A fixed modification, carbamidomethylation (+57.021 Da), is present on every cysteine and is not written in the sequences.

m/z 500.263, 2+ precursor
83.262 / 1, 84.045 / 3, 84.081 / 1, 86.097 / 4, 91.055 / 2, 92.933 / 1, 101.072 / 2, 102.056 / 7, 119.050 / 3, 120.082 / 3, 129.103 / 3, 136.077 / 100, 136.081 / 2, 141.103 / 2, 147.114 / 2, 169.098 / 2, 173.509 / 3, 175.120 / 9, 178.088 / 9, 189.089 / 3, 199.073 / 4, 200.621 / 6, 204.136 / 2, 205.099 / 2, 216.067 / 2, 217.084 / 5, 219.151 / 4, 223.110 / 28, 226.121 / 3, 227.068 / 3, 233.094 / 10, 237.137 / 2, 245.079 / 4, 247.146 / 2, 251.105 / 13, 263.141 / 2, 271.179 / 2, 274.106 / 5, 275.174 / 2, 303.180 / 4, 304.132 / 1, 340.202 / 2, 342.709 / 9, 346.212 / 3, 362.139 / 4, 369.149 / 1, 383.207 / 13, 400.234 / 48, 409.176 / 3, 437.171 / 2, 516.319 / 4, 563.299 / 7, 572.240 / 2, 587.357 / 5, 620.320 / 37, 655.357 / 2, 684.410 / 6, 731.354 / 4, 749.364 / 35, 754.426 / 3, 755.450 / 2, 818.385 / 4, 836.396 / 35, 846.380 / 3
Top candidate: EDAPAGIAAGK
How sure: fairly confident
Modified residues: none; Theoretical neutral mass: 998.5033 Da; Share of listed intensity explained: 13%; Precursor neutral mass: 998.511 Da; Residues the ladder does not order: E1-D2, G6-I7
Fragment ions: 147.11 (y1) | 204.14 (y2) | 275.17 (y3) | 346.21 (y4) | 516.32 (y6) | 587.36 (y7) | 684.41 (y8) | 342.71 (y8++) | 755.45 (y9) | 245.08 (b2) | 129.10 (y1-H2O) | 227.07 (b2-H2O) | 102.06 (a1) | 217.08 (a2) | 84.05 (Imm-E-H2O) | 84.08 (Imm-K-NH3) | 86.10 (Imm-L/I)

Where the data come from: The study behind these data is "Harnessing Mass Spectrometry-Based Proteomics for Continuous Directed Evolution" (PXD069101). Sample from Saccharomyces cerevisiae. Experimental condition: method: nano C18 LC, Orbitrap Fusion DDA, label-free. Peptides were generated by digestion with trypsin. Precursors were fragmented using HCD.